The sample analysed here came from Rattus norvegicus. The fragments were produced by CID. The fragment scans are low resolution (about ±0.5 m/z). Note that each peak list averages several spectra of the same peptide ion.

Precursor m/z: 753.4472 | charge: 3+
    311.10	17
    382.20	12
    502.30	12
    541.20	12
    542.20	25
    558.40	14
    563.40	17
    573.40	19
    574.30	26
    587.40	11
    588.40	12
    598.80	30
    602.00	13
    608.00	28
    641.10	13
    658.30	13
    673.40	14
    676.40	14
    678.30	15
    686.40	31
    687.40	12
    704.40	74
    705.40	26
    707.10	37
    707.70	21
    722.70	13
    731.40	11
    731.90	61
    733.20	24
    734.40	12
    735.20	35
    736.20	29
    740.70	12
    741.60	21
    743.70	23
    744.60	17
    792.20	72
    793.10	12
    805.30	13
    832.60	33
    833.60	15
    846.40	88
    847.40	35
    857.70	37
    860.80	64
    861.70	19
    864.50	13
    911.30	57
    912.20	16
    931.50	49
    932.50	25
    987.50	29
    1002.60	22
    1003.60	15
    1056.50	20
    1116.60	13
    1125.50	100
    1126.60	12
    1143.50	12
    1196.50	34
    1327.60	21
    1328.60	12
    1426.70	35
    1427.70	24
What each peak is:
704.40: y6
832.60: y7
931.50: y8
1002.60: y9
558.40: y10^2
602.00: y11^2
707.10: y13^2
792.20: y15^2
860.80: y16^2
574.30: y16^3
911.30: y17^2
608.00: y17^3
676.40: b6
733.20: b7
846.40: b8
1143.50: b11
1327.60: b13
1426.70: b14
686.40: y6-H2O
563.40: b11-H2O^2
311.10: a3
658.30: b6-H2O or y12^2
1056.50: b10 or b20^2
687.40: y6-H2O isotope
705.40: y6 isotope
833.60: y7 isotope
847.40: b8 isotope
932.50: y8 isotope
1003.60: y9 isotope
1328.60: b13 isotope
1427.70: b14 isotope
Top hit: Q[Gln->pyro-Glu]NLVTHGLPLSLAVKPYLALK (0.99)
Molecular formula: C107H176N26O27
Explained intensity: 57%
Bond coverage: 11 of 20
From protein: Pro-MCH (Pmch, P14200)
Taxon: Rattus norvegicus